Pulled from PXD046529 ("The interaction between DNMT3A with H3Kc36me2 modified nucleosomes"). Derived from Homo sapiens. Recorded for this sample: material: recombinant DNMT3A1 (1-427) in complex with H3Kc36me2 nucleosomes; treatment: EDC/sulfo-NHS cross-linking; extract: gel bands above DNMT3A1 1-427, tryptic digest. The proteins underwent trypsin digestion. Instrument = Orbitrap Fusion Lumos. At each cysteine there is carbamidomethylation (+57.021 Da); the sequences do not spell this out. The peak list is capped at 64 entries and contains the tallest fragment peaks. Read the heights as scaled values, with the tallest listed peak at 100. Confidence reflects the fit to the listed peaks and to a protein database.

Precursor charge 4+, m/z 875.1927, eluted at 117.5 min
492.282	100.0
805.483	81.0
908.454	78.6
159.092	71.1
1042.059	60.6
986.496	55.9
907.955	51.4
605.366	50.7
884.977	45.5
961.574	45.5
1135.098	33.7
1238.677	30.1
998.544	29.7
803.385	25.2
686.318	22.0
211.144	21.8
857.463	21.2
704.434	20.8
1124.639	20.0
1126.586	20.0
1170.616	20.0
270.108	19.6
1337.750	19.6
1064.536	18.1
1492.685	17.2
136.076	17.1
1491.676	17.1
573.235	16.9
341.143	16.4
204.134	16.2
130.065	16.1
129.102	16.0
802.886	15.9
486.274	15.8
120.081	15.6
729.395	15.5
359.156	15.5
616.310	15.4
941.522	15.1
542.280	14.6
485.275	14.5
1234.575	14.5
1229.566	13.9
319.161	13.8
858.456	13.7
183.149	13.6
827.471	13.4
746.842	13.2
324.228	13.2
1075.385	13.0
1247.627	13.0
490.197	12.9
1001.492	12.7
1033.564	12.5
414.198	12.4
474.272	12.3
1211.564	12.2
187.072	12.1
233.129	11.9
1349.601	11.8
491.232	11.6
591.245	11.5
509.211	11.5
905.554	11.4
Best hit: GETAMTINGPWAWSNIDTSKVNYGVTVLPTFK [99%]
Elemental formula: C159H241N39O48S
Calculated monoisotopic mass: 3496.7337 Da
Backbone bonds with an ion: 19 of 31
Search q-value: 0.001
Taxon: Escherichia coli
Observed mass: 3496.742 Da
Residues the ladder does not order: G1-E2, T3-A4, I7-W11, T18-K20, G24-V25, P29-K32
Fragment annotation:
| m/z | ion |
|---|---|
| 120.081 | immonium F |
| 129.102 | y1-H2O |
| 136.076 | immonium Y |
| 159.092 | immonium W |
| 183.149 | int(LP-CO) |
| 187.072 | b2 |
| 211.144 | int(LP) |
| 270.108 | b3-H2O |
| 341.143 | b4-H2O |
| 359.156 | b4 |
| 474.272 | y4-H2O |
| 490.197 | b5 |
| 492.282 | y4 |
| 573.235 | b6-H2O |
| 591.245 | b6 |
| 605.366 | y5 |
| 686.318 | b7-H2O |
| 704.434 | y6 |
| 805.483 | y7 |
| 827.471 | y15++ |
| 884.977 | y16++ |
| 941.522 | y17++ |
| 961.574 | y9 |
| 998.544 | y18++ |
| 1042.059 | y19++ |
| 1124.639 | y10 |
| 1126.586 | y20-NH3++ |
| 1135.098 | y20++ |
| 1170.616 | y21++ |
| 1211.564 | b12-H2O |
| 1229.566 | b12 |
| 1238.677 | y11 |
| 1337.750 | y12 |